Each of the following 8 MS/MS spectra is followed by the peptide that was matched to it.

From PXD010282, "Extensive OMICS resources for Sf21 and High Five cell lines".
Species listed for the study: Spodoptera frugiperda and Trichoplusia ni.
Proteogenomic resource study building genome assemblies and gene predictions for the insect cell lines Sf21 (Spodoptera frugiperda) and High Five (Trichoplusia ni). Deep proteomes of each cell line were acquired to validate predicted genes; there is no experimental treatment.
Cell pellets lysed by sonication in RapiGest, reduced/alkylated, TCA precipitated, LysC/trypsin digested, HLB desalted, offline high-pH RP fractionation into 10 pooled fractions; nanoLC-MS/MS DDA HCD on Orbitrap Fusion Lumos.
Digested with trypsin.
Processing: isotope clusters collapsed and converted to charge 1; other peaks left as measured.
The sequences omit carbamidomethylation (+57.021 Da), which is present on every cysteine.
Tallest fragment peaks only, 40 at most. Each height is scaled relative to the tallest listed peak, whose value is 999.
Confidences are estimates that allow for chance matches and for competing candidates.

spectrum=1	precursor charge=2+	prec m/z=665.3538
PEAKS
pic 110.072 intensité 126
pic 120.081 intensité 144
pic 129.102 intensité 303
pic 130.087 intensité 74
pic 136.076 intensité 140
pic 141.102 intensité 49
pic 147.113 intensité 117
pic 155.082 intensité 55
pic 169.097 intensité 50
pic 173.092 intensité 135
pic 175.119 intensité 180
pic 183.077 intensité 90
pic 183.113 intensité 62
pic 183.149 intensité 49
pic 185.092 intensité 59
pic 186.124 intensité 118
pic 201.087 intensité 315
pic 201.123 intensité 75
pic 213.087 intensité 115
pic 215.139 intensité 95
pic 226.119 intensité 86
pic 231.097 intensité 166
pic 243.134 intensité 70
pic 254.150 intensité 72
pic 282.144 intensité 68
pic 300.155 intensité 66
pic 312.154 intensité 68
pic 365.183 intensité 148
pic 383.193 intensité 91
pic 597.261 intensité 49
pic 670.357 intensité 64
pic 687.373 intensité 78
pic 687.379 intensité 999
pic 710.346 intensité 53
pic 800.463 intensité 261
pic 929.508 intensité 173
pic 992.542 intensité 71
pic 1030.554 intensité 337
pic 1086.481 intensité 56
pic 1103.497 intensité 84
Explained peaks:
- 141.102: int. PA-CO
- 169.097: int. PA
- 173.092: a(2)
- 175.119: y(1)
- 183.077: b(2)-H2O
- 183.113: int. VT-H2O
- 201.087: b(2)
- 201.123: int. VT
- 213.087: int. TE-H2O
- 215.139: int. EL-CO
- 226.119: int. PAG
- 231.097: int. TE
- 243.134: int. EL
- 282.144: b(3)-H2O
- 300.155: b(3)
- 383.193: b(4)-H2O
- 670.357: y(7)-NH3
- 687.379: y(7)
- 800.463: y(8)
- 929.508: y(9)
- 1030.554: y(10)
Ranking: {"EAVTELPAGLSSR": "almost certain, 99%"}
Elemental formula: C56H96N16O21
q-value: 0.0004

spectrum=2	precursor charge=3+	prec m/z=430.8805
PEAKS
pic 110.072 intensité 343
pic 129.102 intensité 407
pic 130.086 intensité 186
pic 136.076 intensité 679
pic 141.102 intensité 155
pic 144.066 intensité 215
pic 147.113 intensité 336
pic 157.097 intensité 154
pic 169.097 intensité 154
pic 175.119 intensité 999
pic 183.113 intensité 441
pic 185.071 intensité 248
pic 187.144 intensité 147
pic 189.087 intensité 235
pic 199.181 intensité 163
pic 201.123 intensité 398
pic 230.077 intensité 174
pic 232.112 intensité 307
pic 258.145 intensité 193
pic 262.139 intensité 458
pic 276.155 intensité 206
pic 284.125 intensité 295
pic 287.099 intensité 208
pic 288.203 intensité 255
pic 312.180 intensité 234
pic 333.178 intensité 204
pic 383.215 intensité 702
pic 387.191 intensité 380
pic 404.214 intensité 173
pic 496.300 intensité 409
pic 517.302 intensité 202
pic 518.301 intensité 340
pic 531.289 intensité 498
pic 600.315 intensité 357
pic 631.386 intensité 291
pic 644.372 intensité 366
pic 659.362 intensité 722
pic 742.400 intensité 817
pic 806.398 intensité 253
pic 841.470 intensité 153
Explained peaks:
- 110.072: imm H
- 129.102: a(2)
- 136.076: imm Y
- 157.097: b(2)
- 175.119: y(1)
- 287.099: int. GDN
- 312.180: y(2)
- 383.215: y(3)
- 496.300: y(4)
- 659.362: y(5)
- 742.400: y(6)-CH4SO
- 806.398: y(6)
- 841.470: y(7)-CH4SO
Ranking: {"VGDNVM[Oxidation]YLAHR": "almost certain, 99%"}
Elemental formula: C55H87N17O17S
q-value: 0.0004

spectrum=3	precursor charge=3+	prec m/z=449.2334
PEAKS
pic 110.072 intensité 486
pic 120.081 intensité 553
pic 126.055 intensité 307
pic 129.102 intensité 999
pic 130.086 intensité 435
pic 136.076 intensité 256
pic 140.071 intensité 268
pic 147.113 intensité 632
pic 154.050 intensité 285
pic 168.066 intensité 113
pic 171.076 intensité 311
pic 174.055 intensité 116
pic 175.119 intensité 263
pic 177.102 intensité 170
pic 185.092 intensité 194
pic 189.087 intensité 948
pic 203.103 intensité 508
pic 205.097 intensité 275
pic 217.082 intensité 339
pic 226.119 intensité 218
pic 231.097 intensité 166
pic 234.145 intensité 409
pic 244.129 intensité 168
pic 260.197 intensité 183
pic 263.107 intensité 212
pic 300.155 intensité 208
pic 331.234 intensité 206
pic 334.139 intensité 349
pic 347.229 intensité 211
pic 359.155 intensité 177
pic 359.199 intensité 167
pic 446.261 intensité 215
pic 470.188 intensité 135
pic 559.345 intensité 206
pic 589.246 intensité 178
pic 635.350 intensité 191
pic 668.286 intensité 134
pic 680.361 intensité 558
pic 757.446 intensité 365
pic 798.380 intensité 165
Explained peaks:
- 129.102: y(1)-H2O
- 130.086: y(1)-NH3
- 147.113: y(1)
- 203.103: a(2)
- 231.097: b(2)
- 260.197: y(2)
- 300.155: int. LDA
- 331.234: y(3)
- 359.155: int. DKD
- 446.261: y(4)
- 559.345: y(5)
- 589.246: b(5)
- 668.286: b(6)-H2O
- 757.446: y(7)
Ranking: {"TEDKDPTLDALK": "almost certain, 99%"}
Elemental formula: C57H96N14O23
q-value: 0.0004

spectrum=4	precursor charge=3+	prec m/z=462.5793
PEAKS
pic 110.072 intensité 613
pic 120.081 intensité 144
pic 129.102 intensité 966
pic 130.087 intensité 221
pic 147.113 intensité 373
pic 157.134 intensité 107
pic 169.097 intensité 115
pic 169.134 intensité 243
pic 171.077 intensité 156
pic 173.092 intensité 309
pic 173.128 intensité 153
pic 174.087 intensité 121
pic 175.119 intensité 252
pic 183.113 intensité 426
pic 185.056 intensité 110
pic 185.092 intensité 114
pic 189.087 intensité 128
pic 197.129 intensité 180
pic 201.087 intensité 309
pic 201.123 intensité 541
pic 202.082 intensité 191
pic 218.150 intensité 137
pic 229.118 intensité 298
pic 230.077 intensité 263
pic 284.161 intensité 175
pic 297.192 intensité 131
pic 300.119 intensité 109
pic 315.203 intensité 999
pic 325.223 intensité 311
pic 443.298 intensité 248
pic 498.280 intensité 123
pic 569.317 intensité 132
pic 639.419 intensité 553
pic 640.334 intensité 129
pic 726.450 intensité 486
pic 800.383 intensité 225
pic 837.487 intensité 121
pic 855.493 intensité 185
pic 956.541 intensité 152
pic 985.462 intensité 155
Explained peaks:
- 129.102: y(1)-H2O
- 130.087: y(1)-NH3
- 147.113: y(1)
- 169.097: int. PA
- 169.134: int. PV-CO
- 171.077: int. ST-H2O
- 174.087: int. NS-CO
- 185.092: int. SP
- 189.087: int. ST
- 197.129: int. PV
- 201.123: a(2)
- 202.082: int. NS
- 218.150: y(2)
- 229.118: b(2)
- 230.077: int. DN
- 284.161: int. SPV
- 297.192: y(3)-H2O
- 315.203: y(3)
- 325.223: int. PVK
- 443.298: y(4)
- 639.419: y(6)
- 726.450: y(7)
- 837.487: y(8)-H2O
- 855.493: y(8)
- 956.541: y(9)
Ranking: {"LDNSTESPVKPAK": "almost certain, 99%"}
Elemental formula: C59H100N16O22
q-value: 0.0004

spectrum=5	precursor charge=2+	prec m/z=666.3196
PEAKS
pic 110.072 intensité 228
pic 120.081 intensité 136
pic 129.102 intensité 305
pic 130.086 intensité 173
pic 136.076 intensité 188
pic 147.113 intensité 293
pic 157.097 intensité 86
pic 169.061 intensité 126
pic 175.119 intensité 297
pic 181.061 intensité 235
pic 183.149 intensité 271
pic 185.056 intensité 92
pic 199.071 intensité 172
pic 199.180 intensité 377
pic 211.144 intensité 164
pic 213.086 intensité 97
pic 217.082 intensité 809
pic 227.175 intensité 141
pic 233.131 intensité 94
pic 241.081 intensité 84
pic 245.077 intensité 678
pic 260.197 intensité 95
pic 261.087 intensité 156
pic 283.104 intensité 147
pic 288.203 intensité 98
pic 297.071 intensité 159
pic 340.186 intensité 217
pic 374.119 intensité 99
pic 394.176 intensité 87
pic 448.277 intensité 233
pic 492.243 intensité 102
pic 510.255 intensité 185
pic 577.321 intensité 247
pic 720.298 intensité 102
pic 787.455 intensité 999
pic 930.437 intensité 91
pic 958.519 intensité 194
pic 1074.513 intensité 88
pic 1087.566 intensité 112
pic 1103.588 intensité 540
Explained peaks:
- 129.102: y(1)-H2O
- 130.086: y(1)-NH3
- 147.113: y(1)
- 183.149: int. PI-CO
- 211.144: int. PI
- 217.082: a(2)
- 245.077: b(2)
- 260.197: y(2)
- 340.186: int. PIE
- 374.119: b(3)
- 448.277: y(4)
- 577.321: y(5)
- 787.455: y(7)
- 958.519: y(9)
- 1087.566: y(10)
Ranking: {"DEEGNPIESTIK": "almost certain, 99%"}
Elemental formula: C55H90N14O24
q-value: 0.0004

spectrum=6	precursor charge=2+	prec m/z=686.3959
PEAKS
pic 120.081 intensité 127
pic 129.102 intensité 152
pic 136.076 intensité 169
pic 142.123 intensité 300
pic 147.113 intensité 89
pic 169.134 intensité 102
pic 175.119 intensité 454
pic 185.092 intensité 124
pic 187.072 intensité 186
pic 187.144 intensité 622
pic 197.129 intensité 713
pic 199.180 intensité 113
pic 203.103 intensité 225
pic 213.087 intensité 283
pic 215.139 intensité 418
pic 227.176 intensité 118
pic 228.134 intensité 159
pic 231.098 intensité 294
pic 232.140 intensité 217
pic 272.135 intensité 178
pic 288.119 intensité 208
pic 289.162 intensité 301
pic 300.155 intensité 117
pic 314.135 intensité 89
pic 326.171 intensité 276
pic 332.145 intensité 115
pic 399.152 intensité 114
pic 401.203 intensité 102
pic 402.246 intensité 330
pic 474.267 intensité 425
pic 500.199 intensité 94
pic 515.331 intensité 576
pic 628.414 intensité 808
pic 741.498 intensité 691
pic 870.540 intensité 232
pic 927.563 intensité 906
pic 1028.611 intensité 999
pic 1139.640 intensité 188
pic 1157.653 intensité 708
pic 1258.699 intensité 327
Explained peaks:
- 175.119: y(1)
- 187.072: int. GE
- 187.144: a(2)
- 197.129: b(2)-H2O
- 199.180: int. II-CO
- 203.103: int. TE-CO
- 213.087: int. TE-H2O
- 215.139: b(2)
- 227.176: int. II
- 228.134: int. IN
- 231.098: int. TE
- 272.135: y(2)-NH3
- 288.119: int. ETG
- 289.162: y(2)
- 300.155: int. GEI
- 314.135: int. TET-H2O
- 326.171: b(3)-H2O
- 332.145: int. TET
- 401.203: int. TGEI
- 402.246: y(3)
- 515.331: y(4)
- 628.414: y(5)
- 741.498: y(6)
- 870.540: y(7)
- 927.563: y(8)
- 1028.611: y(9)
- 1139.640: y(10)-H2O
- 1157.653: y(10)
- 1258.699: y(11)
Ranking: {"ITETGEIILINR": "almost certain, 99%"}
Elemental formula: C60H106N16O20
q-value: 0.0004
Taxon: Spodoptera frugiperda

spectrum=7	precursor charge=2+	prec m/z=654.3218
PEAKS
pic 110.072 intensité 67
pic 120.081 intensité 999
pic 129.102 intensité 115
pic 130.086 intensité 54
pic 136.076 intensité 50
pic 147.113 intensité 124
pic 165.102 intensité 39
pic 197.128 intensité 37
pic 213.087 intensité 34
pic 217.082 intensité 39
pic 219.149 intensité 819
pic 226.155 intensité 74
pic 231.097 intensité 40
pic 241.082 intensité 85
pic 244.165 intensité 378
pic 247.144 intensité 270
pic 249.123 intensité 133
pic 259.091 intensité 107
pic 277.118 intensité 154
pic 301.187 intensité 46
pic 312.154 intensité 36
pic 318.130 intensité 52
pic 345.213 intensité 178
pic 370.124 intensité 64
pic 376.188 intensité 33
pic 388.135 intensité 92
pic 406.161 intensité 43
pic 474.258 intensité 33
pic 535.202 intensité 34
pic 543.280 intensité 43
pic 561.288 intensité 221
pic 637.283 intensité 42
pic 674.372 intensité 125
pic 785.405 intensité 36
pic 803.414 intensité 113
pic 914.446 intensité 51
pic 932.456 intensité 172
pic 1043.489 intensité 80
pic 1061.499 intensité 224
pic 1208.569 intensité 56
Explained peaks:
- 120.081: imm F
- 129.102: y(1)-H2O
- 130.086: y(1)-NH3
- 147.113: y(1)
- 213.087: int. ET-H2O
- 217.082: int. SE
- 219.149: a(2)
- 226.155: y(2)-H2O
- 231.097: int. ET
- 241.082: int. EE-H2O
- 244.165: y(2)
- 247.144: b(2)
- 249.123: int. FE-CO
- 259.091: int. EE
- 277.118: int. FE
- 318.130: int. SET
- 345.213: y(3)
- 370.124: int. EEE-H2O
- 376.188: b(3)
- 388.135: int. EEE
- 406.161: int. FEE
- 474.258: y(4)
- 535.202: int. FEEE
- 543.280: y(5)-H2O
- 561.288: y(5)
- 674.372: y(6)
- 785.405: y(7)-H2O
- 803.414: y(7)
- 914.446: y(8)-H2O
- 932.456: y(8)
- 1043.489: y(9)-H2O
- 1061.499: y(9)
- 1208.569: y(10)
Ranking: {"VFEEEISETPK": "almost certain, 99%"}
Elemental formula: C58H90N12O22
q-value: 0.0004

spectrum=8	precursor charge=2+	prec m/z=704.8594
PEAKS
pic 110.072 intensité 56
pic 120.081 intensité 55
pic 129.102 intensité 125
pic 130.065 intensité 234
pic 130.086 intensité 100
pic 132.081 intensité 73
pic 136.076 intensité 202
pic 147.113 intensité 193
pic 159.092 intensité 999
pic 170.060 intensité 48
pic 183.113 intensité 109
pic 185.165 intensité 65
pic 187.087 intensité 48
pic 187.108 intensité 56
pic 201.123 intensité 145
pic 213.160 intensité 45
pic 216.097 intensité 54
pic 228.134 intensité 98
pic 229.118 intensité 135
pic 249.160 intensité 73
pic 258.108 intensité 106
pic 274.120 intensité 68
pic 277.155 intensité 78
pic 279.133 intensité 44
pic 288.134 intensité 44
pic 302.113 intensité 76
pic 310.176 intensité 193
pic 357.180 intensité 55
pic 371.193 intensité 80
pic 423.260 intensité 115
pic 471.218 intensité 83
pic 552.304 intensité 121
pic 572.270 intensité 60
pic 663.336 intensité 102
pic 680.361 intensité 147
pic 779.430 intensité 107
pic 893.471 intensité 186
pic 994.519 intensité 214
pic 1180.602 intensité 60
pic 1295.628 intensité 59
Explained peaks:
- 129.102: y(1)-H2O
- 130.086: y(1)-NH3
- 136.076: imm Y
- 147.113: y(1)
- 159.092: imm W
- 201.123: a(2)
- 216.097: int. TN
- 228.134: int. VQ
- 229.118: b(2)
- 249.160: int. LY-CO
- 258.108: int. QE
- 274.120: int. DW-CO
- 277.155: int. LY
- 288.134: int. WT
- 302.113: int. DW
- 310.176: y(2)
- 357.180: int. VQE
- 371.193: int. QEL
- 423.260: y(3)
- 471.218: int. NVQE
- 552.304: y(4)
- 663.336: y(5)-NH3
- 680.361: y(5)
- 779.430: y(6)
- 893.471: y(7)
- 994.519: y(8)
- 1180.602: y(9)
- 1295.628: y(10)
Ranking: {"IDWTNVQELYK": "almost certain, 99%"}
Elemental formula: C65H97N15O20
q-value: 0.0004